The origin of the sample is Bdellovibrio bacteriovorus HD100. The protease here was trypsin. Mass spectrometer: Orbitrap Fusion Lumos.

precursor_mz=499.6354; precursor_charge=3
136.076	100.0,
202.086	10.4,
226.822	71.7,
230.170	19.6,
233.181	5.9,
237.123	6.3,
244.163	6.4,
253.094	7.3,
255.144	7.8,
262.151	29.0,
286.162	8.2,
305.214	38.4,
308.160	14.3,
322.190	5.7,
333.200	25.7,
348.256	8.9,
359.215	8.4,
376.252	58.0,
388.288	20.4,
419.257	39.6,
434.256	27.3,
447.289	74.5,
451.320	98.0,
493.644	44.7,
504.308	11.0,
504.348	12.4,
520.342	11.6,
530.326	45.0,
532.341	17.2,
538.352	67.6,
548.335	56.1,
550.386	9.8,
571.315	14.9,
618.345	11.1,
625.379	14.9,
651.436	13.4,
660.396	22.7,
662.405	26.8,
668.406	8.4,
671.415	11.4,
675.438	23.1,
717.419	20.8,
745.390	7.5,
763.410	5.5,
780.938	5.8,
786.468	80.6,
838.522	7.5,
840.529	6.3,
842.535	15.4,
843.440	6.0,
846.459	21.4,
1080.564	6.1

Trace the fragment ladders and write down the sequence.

Precursor record: m/z 499.6354 | charge 3+ | neutral mass 1495.884 Da.

Starting from water plus a proton (19.018), the y series reads from the C-terminus:
y1 451.320: +432.302 = K(+304.21)
y2 538.352: +87.032 = S
y3 651.436: +113.084 = L/I
The whole peptide (MH+) lies 845.46 above the last y ion, matching an unread stretch

Stepping through the b ions from the N-terminus, beginning from a proton (1.007):
b1 419.257: +418.250 = N with the terminal +304.21
b2 532.341: +113.084 = L/I
b3 660.396: +128.055 = Q
b4 717.419: +57.023 = G
b5 846.459: +129.040 = E
Final b -> MH+ less water: 632.42 = an unread stretch

Result: [TMTpro]-NLQGEISK[TMTpro], 1495.886 Da (calculated). The steps do not tell L from I, so the letters chosen there are not shown by the ladders.

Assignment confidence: almost certain, 99%
Fragment annotation:
mz,ion
305.214,whole tag
419.257,b1
451.320,y1
504.348,a2
520.342,y2-H2O
532.341,b2
538.352,y2
651.436,y3
660.396,b3
717.419,b4
846.459,b5